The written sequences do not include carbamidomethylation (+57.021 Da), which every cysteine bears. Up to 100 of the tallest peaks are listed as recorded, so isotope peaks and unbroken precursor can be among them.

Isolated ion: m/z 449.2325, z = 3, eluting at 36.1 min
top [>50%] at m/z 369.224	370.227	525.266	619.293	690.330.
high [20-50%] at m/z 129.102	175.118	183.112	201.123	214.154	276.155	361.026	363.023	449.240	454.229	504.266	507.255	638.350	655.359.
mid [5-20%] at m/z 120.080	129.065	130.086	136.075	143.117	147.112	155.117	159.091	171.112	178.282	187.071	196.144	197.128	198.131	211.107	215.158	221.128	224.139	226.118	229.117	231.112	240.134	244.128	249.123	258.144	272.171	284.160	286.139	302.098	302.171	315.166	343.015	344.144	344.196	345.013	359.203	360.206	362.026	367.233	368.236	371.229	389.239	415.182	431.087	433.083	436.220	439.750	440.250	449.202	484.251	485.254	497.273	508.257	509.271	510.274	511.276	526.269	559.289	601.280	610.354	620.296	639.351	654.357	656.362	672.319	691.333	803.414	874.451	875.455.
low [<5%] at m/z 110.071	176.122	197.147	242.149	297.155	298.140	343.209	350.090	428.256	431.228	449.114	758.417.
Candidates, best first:
#1 EVDKALADDLEK, 0.99
Modified residues: none | Calculated monoisotopic mass: 1344.6773 Da | Bond coverage: 10 of 11 | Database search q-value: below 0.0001 | Organism: Homo sapiens | Order not fixed by the main ion series: E1-V2
Assigned peaks: 129.10 -> y1-H2O; 130.09 -> y1-NH3; 147.11 -> y1; 201.12 -> a2; 211.11 -> b2-H2O; 229.12 -> b2; 258.14 -> y2-H2O; 276.16 -> y2; 302.10 -> int ADD; 315.17 -> int DKA; 344.14 -> b3; 371.23 -> y3-H2O; 389.24 -> y3; 415.18 -> int LADD; 454.23 -> b4-H2O; 504.27 -> y4; 525.27 -> b5-H2O; 526.27 -> b5-H2O isotope; 559.29 -> y10++; 601.28 -> y5-H2O; 619.29 -> y5; 620.30 -> y5 isotope; 638.35 -> b6-H2O; 639.35 -> b6-H2O isotope; 672.32 -> y6-H2O; 690.33 -> y6; 691.33 -> y6 isotope; 803.41 -> y7; 874.45 -> y8; 875.46 -> y8 isotope

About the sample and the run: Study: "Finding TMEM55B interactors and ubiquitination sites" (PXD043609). In terms of species, the sample is from Homo sapiens. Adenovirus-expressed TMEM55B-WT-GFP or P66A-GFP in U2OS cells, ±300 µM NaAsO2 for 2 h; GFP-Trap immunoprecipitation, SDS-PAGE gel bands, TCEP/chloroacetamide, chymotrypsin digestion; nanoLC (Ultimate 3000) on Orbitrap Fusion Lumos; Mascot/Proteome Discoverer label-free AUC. Sample details: strain: U2OS; material: cells; genotype: overexpression of TMEM55B-GFP; extract: GFP immunoprecipitation, gel bands. Precursors were fragmented using HCD; instrument: Orbitrap Fusion Lumos.